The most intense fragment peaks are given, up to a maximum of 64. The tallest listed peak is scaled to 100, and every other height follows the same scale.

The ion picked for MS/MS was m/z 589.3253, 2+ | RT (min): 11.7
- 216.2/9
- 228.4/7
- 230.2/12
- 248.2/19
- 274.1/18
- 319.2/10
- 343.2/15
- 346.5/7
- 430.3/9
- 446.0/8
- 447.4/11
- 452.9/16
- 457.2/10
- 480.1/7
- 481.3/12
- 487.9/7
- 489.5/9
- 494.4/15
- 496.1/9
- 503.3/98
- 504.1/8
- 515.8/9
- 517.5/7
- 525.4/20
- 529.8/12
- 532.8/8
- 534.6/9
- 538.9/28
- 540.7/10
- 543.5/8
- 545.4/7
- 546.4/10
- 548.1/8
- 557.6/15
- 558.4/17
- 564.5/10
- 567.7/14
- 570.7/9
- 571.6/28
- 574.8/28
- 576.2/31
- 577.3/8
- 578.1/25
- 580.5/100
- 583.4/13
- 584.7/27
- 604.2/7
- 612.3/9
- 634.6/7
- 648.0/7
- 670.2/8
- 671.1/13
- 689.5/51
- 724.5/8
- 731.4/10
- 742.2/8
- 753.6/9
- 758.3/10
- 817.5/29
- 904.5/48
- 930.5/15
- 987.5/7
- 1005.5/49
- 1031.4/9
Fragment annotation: 248.2 [y2+], 319.2 [y3+], 576.2 [y5+], 689.5 [y6+], 817.5 [y7+], 904.5 [y8+], 452.9 [y8++], 1005.5 [y9+], 503.3 [y9++], 538.9 [y10++], 274.1 [b3+], 731.4 [b7+], 930.5 [b9+], 230.2 [y2-H2O+], 987.5 [y9-H2O+], 343.2 [b4-H2O+], 430.3 [y4-NH3+ or b8++], 580.5 [parent-H2O++], 577.3 [y5+ 13C]
ID: TATSKLEQATK
Confidence in the match: high, 99%
Modified residues: none; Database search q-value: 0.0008; From protein: Tropomyosin isoforms c/e (lev-11, Q27249); Position in protein: 80-90; Protein's organism: Caenorhabditis elegans; Observed mass: 1176.636 Da

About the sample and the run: The sample originates from Caenorhabditis elegans. Young adult worms homogenized in NP-40 lysis buffer, Benzonase-treated; insoluble pellet washed, amyloids recovered in water washes and salted out with 200 mM NaCl; trypsin and chymotrypsin digestion; Orbitrap Fusion Lumos LC-MS/MS. The sample: strain: N2; genotype: wild type; material: whole worms; time: young adult; extract: amyloid enrichment (water-recovered, NaCl-precipitated insoluble fraction). The digestion used trypsin. Measured on Orbitrap Fusion Lumos (HCD). Fragment m/z values are accurate only to about 0.5.